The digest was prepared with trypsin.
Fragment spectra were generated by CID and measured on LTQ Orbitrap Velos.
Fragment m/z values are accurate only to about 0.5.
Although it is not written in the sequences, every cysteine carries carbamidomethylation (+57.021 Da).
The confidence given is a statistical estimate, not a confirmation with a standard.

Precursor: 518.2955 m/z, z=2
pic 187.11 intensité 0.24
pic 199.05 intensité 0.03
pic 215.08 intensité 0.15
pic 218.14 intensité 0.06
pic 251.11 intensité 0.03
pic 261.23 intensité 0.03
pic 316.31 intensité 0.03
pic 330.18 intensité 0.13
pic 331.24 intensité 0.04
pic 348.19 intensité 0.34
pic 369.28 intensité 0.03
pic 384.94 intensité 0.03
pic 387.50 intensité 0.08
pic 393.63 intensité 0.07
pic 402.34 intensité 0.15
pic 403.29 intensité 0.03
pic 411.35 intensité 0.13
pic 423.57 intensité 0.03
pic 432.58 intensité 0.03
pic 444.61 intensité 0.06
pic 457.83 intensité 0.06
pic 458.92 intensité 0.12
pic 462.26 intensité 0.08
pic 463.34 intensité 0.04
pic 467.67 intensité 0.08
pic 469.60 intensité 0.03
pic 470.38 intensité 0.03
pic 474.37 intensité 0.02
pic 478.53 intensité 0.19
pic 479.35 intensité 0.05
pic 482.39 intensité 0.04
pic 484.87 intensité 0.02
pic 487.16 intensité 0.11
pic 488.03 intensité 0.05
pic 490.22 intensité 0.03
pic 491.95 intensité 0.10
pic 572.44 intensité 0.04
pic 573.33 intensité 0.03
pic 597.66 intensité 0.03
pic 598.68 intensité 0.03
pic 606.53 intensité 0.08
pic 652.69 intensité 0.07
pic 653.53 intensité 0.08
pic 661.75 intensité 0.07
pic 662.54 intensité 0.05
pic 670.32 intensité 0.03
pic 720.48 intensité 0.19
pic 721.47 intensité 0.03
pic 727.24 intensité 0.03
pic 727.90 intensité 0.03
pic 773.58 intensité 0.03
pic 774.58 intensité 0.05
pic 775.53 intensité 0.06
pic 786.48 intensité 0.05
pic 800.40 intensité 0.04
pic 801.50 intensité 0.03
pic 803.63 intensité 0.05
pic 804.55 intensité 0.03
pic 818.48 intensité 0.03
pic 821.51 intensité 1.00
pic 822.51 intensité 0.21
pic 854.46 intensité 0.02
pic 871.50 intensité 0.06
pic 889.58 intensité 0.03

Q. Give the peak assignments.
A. 218.14 -> y2 +AK, 478.53 -> y4 +FL, 606.53 -> y5 +Q, 720.48 -> y6 +N, 821.51 -> y7 +T, 411.35 -> y7(2+), 467.67 -> y8(2+) +L, 215.08 -> b2 +TL, 316.31 -> b3 +T, 818.48 -> b7, 889.58 -> b8 +A, 458.92 -> y8-18(2+), 800.40 -> b7-18, 871.50 -> b8-18, 187.11 -> a2, 402.34 -> a4 or y7-18(2+), 479.35 -> y4+i, 721.47 -> y6+i, 822.51 -> y7+i

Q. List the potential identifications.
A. TLTNQFLAK (99%)

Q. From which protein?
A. ATP F0F1 synthase subunit alpha (FEF30_02985, A0ABD4SWP4, Mesomycoplasma hyopneumoniae), residues 470 to 478.

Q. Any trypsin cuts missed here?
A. Count: 0.

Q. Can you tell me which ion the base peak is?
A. The signal at m/z 821.51 corresponds to y7, namely the last 7 residues (TNQFLAK), charge 1+.